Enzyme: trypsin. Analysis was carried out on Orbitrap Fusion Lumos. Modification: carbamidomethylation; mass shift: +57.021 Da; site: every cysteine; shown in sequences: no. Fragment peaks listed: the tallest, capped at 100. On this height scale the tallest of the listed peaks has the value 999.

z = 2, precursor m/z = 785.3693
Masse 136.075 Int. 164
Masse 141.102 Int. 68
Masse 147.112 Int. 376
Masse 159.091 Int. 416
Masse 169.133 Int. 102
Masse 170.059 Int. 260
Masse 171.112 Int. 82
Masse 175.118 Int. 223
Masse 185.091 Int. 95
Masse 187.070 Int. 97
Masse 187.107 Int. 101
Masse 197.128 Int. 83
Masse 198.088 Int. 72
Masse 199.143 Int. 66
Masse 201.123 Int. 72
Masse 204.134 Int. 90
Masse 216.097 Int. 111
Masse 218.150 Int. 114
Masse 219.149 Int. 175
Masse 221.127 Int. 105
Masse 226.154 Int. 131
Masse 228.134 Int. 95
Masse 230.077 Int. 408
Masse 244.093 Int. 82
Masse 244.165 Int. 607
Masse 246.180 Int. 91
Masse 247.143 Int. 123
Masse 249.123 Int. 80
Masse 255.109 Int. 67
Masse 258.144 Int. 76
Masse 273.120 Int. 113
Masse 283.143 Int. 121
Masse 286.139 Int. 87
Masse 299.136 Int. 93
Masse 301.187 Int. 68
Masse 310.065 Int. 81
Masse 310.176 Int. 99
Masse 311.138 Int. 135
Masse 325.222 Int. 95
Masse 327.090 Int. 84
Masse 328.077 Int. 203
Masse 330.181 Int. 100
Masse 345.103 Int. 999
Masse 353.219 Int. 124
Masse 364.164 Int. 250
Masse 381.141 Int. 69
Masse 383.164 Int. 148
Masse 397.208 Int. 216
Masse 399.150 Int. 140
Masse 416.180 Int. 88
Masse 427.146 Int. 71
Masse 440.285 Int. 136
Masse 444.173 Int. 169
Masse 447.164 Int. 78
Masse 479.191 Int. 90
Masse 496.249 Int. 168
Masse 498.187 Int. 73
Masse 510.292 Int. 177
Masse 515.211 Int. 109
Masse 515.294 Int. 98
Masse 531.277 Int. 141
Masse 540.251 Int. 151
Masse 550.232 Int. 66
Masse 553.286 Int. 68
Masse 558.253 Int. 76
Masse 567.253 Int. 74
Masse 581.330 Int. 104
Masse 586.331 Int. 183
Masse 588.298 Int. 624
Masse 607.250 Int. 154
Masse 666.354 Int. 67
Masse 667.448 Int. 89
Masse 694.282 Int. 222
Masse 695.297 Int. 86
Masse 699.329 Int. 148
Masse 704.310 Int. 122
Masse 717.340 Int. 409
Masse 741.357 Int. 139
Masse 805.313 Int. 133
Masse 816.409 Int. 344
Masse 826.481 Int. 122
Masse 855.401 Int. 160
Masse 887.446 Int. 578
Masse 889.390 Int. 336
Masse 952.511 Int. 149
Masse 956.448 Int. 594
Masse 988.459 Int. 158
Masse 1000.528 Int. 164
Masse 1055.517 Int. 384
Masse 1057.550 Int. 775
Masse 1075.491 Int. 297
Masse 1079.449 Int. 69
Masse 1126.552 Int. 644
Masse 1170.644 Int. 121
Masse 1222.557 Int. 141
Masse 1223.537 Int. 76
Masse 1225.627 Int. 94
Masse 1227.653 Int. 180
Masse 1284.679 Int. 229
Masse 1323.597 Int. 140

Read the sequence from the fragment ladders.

The uncharged mass of the precursor at m/z 785.3693 (2+) is 1568.724 Da.

For the y series, read from the C-terminus and start from water plus a proton (19.018):
y1 147.112: +128.094 = K
y2 310.176: +163.064 = Y
y3 397.208: +87.032 = S
y4 510.292: +113.084 = L/I
y5 581.330: +71.038 = A
y6 741.357: +160.027 = C(+57.02)
y7 855.401: +114.044 = N
y8 956.448: +101.047 = T
y9 1055.517: +99.069 = V
y10 1126.552: +71.035 = A
y11 1225.627: +99.075 = V
The whole peptide (MH+) lies 344.10 above the last y ion, matching a gap (residues unknown)

Series: b; read from: N-terminus; start: a proton (1.007):
b2 230.077: +229.070 = a gap, perhaps D + N
b3 345.103: +115.026 = D
b4 444.173: +99.070 = V
b5 515.211: +71.038 = A

These singly charged ions give only part of the sequence: <gap 229.070>DVAVTNCALSYK. Read L as L or I.

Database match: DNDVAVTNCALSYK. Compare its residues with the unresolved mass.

DN weighs 229.070, for the gap of 229.070.
The whole peptide comes to 1568.714 Da, against 1568.724 measured.

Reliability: confident
What each peak is: 136.08 (Y immonium) | 147.11 (y1) | 230.08 (b2) | 286.14 (int DVA) | 310.18 (y2) | 327.09 (b3-H2O) | 328.08 (b3-NH3) | 345.10 (b3) | 397.21 (y3) | 416.18 (a4) | 427.15 (b4-NH3) | 444.17 (b4) | 447.16 (int TNCA) | 498.19 (b5-NH3) | 510.29 (y4) | 515.21 (b5) | 581.33 (y5) | 741.36 (y6) | 855.40 (y7) | 956.45 (y8) | 1055.52 (y9) | 1126.55 (y10) | 1225.63 (y11)
Probably co-isolated: GAGTGGLGLAVEGPSEAK [z=2] - 218.15 (y2) | 531.28 (y5) | 588.30 (y6) | 717.34 (y7) | 816.41 (y8) | 887.45 (y9) | 1000.53 (y10) | 1057.55 (y11) | 1227.65 (y13) | 1284.68 (y14)